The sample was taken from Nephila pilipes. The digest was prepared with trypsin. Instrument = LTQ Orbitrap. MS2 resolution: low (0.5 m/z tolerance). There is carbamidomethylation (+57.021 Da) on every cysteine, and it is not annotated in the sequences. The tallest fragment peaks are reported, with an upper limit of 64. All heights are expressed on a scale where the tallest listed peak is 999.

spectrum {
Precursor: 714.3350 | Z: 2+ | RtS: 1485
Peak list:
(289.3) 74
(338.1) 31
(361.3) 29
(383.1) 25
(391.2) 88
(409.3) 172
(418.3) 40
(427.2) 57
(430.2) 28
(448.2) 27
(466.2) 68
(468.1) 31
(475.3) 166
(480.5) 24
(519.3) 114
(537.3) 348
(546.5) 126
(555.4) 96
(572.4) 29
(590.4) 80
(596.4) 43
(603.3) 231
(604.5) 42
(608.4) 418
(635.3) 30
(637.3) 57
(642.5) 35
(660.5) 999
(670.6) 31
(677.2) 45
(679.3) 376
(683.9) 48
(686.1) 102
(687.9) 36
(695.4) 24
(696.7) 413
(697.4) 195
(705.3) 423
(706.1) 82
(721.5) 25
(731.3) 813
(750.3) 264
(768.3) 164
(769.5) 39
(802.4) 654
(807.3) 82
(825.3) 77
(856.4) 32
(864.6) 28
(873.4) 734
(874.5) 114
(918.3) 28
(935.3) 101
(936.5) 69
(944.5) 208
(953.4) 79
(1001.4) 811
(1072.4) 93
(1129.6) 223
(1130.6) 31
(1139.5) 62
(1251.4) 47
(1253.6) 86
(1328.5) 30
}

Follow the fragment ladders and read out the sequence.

Given a precursor m/z of 714.3350 and a charge of 2+, the neutral mass equals 1426.655 Da.

From a start of water plus a proton (19.018), the y ions read from the C-terminal end:
y 289.3: +270.3 = a gap that could be N + R
y 418.3: +129.0 = E
y 475.3: +57.0 = G
y 546.5: +71.2 = A
y 603.3: +56.8 = G
y 660.5: +57.2 = G
y 731.3: +70.8 = A
y 802.4: +71.1 = A
y 873.4: +71.0 = A
y 944.5: +71.1 = A
y 1001.4: +56.9 = G
y 1072.4: +71.0 = A
y 1129.6: +57.2 = G
Between the last y ion and the whole peptide (MH+): 298.1 = an unresolved gap

b series, N-terminal residue first, counted from a proton (1.007):
b 427.2: +426.2 = an unresolved gap
b 555.4: +128.2 = a gap that could be K/Q, or A + G
b 697.4: +142.0 = a gap consistent with A + A
b 768.3: +70.9 = A
b 825.3: +57.0 = G
b 953.4: +128.1 = a gap that could be K/Q, or A + G
b 1139.5: +186.1 = a gap that could be W, or A + D, or E + G, or S + V
b 1253.6: +114.1 = a gap consistent with N, or G + G
Subtract the last b ion from the whole peptide (MH+, less water): 156.1 = R

The steps fix <298.1>GAGAAAAGGAGE<114.1>R, where a mass stands for residues that they leave open.

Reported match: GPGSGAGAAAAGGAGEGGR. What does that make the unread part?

298.1: GPGS, 298.128 by calculation
114.1: GG, 114.043 by calculation
Whole peptide: calculated 1426.655 Da, measured 1426.655.

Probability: 99%
Matched peaks: y3 (289.3), b5-H2O (338.1), b6-H2O (409.3), y4 (418.3), b6 (427.2), b7-H2O (466.2), y5 (475.3), y6 (546.5), b8 (555.4), y7 (603.3), y7 isotope (604.5), y17++ (637.3), y8 (660.5), b10-H2O (679.3), y18++ (686.1), b10 (697.4), precursor-H2O++ (705.3), y9 (731.3), b11-H2O (750.3), b11 (768.3), y10 (802.4), b12-H2O (807.3), b12 (825.3), y11-NH3 (856.4), b13-H2O (864.6), y11 (873.4), y11 isotope (874.5), y12 (944.5), b14 (953.4), y13 (1001.4), y14 (1072.4), y15 (1129.6), y15 isotope (1130.6), b16 (1139.5), b18 (1253.6)